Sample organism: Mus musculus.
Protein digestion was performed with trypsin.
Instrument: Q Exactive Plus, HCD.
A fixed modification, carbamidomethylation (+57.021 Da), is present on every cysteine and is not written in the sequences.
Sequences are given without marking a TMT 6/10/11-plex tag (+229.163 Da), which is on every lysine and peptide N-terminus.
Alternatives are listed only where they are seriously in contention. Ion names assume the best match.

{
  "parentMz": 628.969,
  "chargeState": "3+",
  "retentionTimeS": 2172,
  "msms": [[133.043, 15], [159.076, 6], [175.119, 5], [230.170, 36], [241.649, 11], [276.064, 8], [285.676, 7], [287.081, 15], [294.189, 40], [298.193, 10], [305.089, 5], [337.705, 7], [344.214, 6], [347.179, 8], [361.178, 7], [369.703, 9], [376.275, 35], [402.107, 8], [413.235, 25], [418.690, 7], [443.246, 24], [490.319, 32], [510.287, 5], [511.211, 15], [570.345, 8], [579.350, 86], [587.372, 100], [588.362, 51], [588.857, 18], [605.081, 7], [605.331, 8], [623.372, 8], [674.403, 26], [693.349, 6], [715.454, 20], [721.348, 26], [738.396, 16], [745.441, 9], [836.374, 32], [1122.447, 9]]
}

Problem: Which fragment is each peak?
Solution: 376.275 y1 +K, 490.319 y2 +N, 587.372 y3 +P, 294.189 y3²⁺, 674.403 y4 +S, 337.705 y4²⁺, 745.441 y5 +A, 344.214 b1 +N, 511.211 b2 +S[Phospho], 721.348 b4 +PL, 836.374 b5 +D, 570.345 y3-NH3, 285.676 y3-NH3²⁺, 413.235 b2-H3PO4, 510.287 b3-H3PO4, 623.372 b4-H3PO4, 738.396 b5-H3PO4, 1122.447 b8-H2O, 693.349 a4, 159.076 internal SA, 276.064 internal DC, 287.081 internal CGS-H2O, 305.089 internal CGS, 133.043 immonium C(cam), 230.170 whole tag

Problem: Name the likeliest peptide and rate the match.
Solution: NS[Phospho]PLDCGSASPNK (99%)

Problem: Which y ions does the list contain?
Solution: y1, y2, y3, y4 and y5.

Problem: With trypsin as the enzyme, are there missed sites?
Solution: Missed sites: 0.